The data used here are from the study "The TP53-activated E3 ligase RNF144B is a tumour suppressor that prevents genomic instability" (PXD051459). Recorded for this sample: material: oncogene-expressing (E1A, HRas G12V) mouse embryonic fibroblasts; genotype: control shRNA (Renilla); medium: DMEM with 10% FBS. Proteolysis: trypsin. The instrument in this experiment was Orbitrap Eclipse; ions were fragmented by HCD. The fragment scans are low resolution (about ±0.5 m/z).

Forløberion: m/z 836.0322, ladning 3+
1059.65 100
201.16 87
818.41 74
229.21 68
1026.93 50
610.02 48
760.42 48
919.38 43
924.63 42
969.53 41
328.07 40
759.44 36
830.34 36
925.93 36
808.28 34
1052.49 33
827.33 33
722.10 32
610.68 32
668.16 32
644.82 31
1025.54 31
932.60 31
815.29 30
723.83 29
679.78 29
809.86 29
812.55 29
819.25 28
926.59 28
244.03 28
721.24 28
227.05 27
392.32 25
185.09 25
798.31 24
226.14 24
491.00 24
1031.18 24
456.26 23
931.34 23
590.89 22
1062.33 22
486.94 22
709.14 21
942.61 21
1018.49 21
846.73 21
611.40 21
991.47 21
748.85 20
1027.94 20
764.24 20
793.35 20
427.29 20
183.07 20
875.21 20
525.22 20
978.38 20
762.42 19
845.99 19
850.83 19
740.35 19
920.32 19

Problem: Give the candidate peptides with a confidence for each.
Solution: {"DLVQLTHC(cam)HDPEMDFFENMK": "98%"}

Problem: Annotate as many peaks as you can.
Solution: 201.16 a(2) | 229.21 b(2) | 328.07 b(3) | 392.32 y(3) | 456.26 b(4) | 610.02 b(10)^2 | 668.16 y(5) | 798.31 y(6)-NH3 | 815.29 y(6) | 830.34 prec-H2O^3 | 846.73 b(14)^2 | 969.53 y(15)^2

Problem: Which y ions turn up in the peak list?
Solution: y3, y5, y6 and y15.

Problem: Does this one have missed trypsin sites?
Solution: The peptide contains none.

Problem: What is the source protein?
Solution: Small subunit processome component 20 homolog (Utp20, Q5XG71), residues 1559 to 1578.

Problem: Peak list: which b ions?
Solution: b2, b3, b4, b10 and b14.